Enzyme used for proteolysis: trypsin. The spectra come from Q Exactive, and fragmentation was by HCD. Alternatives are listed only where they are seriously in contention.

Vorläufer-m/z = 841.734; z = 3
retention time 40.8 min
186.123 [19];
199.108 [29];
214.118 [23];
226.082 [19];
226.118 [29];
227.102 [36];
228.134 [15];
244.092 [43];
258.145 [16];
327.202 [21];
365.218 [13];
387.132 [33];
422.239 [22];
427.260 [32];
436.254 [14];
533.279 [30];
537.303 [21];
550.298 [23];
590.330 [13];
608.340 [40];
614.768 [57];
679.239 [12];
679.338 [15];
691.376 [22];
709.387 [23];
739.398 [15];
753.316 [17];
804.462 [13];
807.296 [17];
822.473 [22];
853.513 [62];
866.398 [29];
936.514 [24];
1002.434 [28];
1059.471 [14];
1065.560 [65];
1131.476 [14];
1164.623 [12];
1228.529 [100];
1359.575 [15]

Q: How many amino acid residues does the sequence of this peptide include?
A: 21 residues.

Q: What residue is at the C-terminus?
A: K = lysine.

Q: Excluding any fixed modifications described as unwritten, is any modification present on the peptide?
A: Yes. To be listed: carbamidomethylation on C15.

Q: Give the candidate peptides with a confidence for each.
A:
* TPQPIATLNEVMPEC[+57.0215]YEQFQK (prob. 0.98)

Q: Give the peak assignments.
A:
ion	m/z
y3	422.239
y4	550.298
y5	679.338
y7	1002.434
y8	1131.476
y9	1228.529
y9²⁺	614.768
y10	1359.575
b2	199.108
b5	537.303
b6	608.340
b7	709.387
b8	822.473
b9	936.514
b10	1065.560
b11	1164.623
y2-NH3	258.145
b6-H2O	590.330
b7-H2O	691.376
b8-H2O	804.462
int. NE-H2O	226.082
int. PQ	226.118
int. PE	227.102
int. LN	228.134
int. NE	244.092
int. PEC[+57.0215]	387.132
int. PQPI	436.254
int. PEC[+57.0215]YE	679.239
int. PEC[+57.0215]YEQ	807.296

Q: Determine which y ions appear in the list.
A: y3, y4, y5, y7, y8, y9 and y10.